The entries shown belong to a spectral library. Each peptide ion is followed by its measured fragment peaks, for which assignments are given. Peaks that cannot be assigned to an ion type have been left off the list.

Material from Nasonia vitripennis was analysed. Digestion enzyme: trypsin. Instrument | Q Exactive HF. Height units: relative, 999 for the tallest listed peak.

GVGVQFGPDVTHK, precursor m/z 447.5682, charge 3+
	ion 101.071: 126 (Q immonium)
	ion 110.071: 68 (H immonium)
	ion 120.081: 331 (F immonium)
	ion 129.102: 999 (a2)
	ion 130.086: 92 (y1-NH3)
	ion 147.112: 140 (y1)
	ion 155.081: 20 (int(GP))
	ion 157.097: 267 (b2)
	ion 173.129: 72 (int(VT-CO))
	ion 201.122: 43 (int(VT))
	ion 214.118: 36 (b3)
	ion 239.113: 18 (int(TH))
	ion 266.160: 42 (y2-H2O)
	ion 284.170: 85 (y2)
	ion 285.153: 98 (int(GVQ))
	ion 385.217: 83 (y3)
	ion 441.242: 41 (b5)
	ion 441.568: 39 (precursor-H2O+++)
	ion 441.904: 41 (precursor-H2O+++ isotope)
	ion 484.286: 44 (y4)
	ion 505.755: 85 (y9-H2O++)
	ion 506.249: 112 (y9-NH3++)
	ion 696.368: 106 (y6)
	ion 753.388: 164 (y7)
	ion 900.454: 186 (y8)
	ion 1011.484: 46 (y9-NH3)
P(correct): 99%

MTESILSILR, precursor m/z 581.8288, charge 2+
	ion 84.045: 49 (E-H2O immonium)
	ion 86.097: 999 (L/I immonium)
	ion 102.055: 80 (E immonium)
	ion 104.053: 289 (M immonium)
	ion 175.119: 237 (y1)
	ion 199.180: 195 (int(IL-CO))
	ion 201.123: 136 (int(SI))
	ion 205.100: 186 (a2)
	ion 215.084: 131 (b2-H2O)
	ion 227.175: 86 (int(IL))
	ion 231.096: 54 (int(TE))
	ion 233.095: 151 (b2)
	ion 288.203: 54 (y2)
	ion 344.126: 66 (b3-H2O)
	ion 431.155: 58 (b4-H2O)
	ion 449.169: 44 (b4)
	ion 488.319: 197 (y4)
	ion 601.403: 316 (y5)
	ion 714.485: 122 (y6)
	ion 801.519: 281 (y7)
	ion 930.561: 302 (y8)
	ion 1031.611: 126 (y9)
P(correct): 99%

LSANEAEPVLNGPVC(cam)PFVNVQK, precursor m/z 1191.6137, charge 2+
	ion 201.123: 63 (b2)
	ion 244.092: 102 (int(NE))
	ion 258.144: 100 (y2-NH3)
	ion 275.170: 78 (y2)
	ion 315.129: 144 (int(ANE))
	ion 402.161: 91 (int(SANE))
	ion 488.281: 247 (y4)
	ion 515.244: 75 (b5)
	ion 569.261: 64 (b6-NH3)
	ion 586.285: 74 (b6)
	ion 587.355: 66 (y5)
	ion 698.301: 135 (b7-NH3)
	ion 715.322: 176 (b7)
	ion 814.454: 88 (y7-NH3)
	ion 831.471: 357 (y7)
	ion 834.461: 137 (y15++)
	ion 911.442: 115 (b9)
	ion 991.505: 231 (y8)
	ion 1024.518: 109 (b10)
	ion 1121.546: 71 (b11-NH3)
	ion 1187.626: 224 (y10)
	ion 1244.646: 464 (y11)
	ion 1341.651: 92 (y12-NH3)
	ion 1358.686: 391 (y12)
	ion 1471.773: 291 (y13)
	ion 1650.866: 139 (y15-NH3)
	ion 1667.892: 999 (y15)
	ion 1779.938: 67 (y16-NH3)
	ion 1796.904: 115 (y16)
	ion 1867.944: 72 (y17)
P(correct): 99%

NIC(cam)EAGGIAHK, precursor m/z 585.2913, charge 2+
	ion 84.081: 94 (K-NH3 immonium)
	ion 86.097: 185 (L/I immonium)
	ion 110.071: 117 (H immonium)
	ion 129.102: 256 (y1-H2O)
	ion 130.086: 35 (y1-NH3)
	ion 133.043: 123 (C(cam) immonium)
	ion 147.113: 101 (y1)
	ion 200.139: 999 (a2)
	ion 228.134: 227 (b2)
	ion 262.086: 53 (int(C(cam)E-CO))
	ion 266.161: 58 (y2-H2O)
	ion 274.122: 32 (int(IC(cam)))
	ion 284.171: 129 (y2)
	ion 290.080: 79 (int(C(cam)E))
	ion 355.208: 98 (y3)
	ion 361.117: 48 (int(C(cam)EA))
	ion 388.164: 69 (b3)
	ion 463.211: 53 (y9-NH3++)
	ion 471.726: 115 (y9++)
	ion 525.310: 36 (y5)
	ion 528.268: 32 (y10++)
	ion 582.335: 150 (y6)
	ion 653.372: 220 (y7)
	ion 764.406: 60 (y8-H2O)
	ion 782.416: 168 (y8)
	ion 924.429: 45 (y9-H2O)
	ion 925.419: 56 (y9-NH3)
	ion 942.445: 500 (y9)
P(correct): 99%

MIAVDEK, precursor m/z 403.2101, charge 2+
	ion 72.081: 373 (V immonium)
	ion 84.045: 63 (E-H2O immonium)
	ion 84.081: 203 (K-NH3 immonium)
	ion 86.097: 679 (L/I immonium)
	ion 88.040: 23 (D immonium)
	ion 102.055: 53 (E immonium)
	ion 104.053: 366 (M immonium)
	ion 129.102: 376 (y1-H2O)
	ion 130.086: 72 (y1-NH3)
	ion 143.118: 412 (int(AV-CO))
	ion 147.113: 164 (y1)
	ion 171.113: 207 (int(AV))
	ion 217.137: 999 (a2)
	ion 245.075: 20 (int(DE))
	ion 245.131: 152 (b2)
	ion 258.144: 143 (y2-H2O)
	ion 276.155: 181 (y2)
	ion 286.140: 69 (int(AVD))
	ion 316.167: 40 (b3)
	ion 391.188: 205 (y3)
	ion 490.257: 78 (y4)
	ion 561.289: 429 (y5)
	ion 674.369: 48 (y6)
P(correct): 99%